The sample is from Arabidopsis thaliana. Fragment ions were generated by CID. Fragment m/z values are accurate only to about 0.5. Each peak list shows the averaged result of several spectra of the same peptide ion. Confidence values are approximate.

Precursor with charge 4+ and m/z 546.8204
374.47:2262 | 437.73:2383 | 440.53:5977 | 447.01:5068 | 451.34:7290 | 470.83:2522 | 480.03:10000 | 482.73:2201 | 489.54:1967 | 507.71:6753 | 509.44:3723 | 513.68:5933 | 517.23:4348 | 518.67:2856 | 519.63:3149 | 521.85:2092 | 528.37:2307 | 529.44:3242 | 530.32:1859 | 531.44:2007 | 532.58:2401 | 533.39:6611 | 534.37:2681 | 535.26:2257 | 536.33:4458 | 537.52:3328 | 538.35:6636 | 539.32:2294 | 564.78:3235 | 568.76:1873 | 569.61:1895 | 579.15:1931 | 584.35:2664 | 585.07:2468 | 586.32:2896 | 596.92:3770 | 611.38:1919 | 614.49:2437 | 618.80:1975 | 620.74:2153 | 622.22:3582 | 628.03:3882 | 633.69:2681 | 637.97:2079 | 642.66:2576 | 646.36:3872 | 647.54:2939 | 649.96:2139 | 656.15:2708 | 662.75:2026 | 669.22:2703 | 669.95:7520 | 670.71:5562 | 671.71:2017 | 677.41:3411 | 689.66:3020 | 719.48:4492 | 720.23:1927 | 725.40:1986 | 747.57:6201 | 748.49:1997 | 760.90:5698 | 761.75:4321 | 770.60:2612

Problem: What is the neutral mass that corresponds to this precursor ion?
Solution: 2183.252 Da, from (m/z − 1.00728) × 4.

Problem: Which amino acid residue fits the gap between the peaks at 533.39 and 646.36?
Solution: Spacing 112.97 -> leucine or isoleucine (L/I), residue mass 113.08.

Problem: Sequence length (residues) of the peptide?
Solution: Residue count: 14.

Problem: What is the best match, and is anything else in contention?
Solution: (itraq8)-K(itraq8)GVAINFVTLDDQR (firm)

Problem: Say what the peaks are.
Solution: 533.39 = y4, 534.37 = y4 M+1, 646.36 = y5, 669.95 = b7²⁺, 719.48 = b8²⁺, 747.57 = y6, 748.49 = y6 M+1

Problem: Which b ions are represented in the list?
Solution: b7 and b8.

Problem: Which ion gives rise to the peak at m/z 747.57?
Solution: At m/z 747.57: y6, corresponding to the last 6 residues (TLDDQR), charge 1+.

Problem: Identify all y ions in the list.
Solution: y4, y5 and y6.

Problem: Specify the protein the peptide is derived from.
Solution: Eukaryotic initiation factor 4A-2 (TIF4A-2, P41377), residues 375 to 388.